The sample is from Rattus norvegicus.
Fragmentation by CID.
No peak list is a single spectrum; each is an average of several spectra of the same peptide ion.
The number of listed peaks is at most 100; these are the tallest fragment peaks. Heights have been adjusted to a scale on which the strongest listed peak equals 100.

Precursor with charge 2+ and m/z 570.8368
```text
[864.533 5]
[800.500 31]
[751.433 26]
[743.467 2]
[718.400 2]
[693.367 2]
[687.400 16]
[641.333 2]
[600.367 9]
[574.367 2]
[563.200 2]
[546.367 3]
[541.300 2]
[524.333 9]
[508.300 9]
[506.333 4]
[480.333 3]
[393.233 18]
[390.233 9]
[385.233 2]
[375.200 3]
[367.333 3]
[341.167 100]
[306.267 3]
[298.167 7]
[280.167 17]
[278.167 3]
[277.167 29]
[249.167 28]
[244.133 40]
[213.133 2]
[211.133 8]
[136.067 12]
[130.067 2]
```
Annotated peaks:
244.133,y2
541.300,y5
751.433,y7
864.533,y8
390.233,b3
600.367,b5
687.400,b6
800.500,b7
249.167,a2
Sequences that fit:
1. IYLPLSLPPQ (0.99)
PTMs: none
Chemical formula: C56H89N11O14
Calculated monoisotopic mass: 1139.6590 Da
Share of listed intensity explained: 40%
Bonds covered: 6 of 9
Stretches of unproven order: I1-Y2, P4-L5, P9-Q10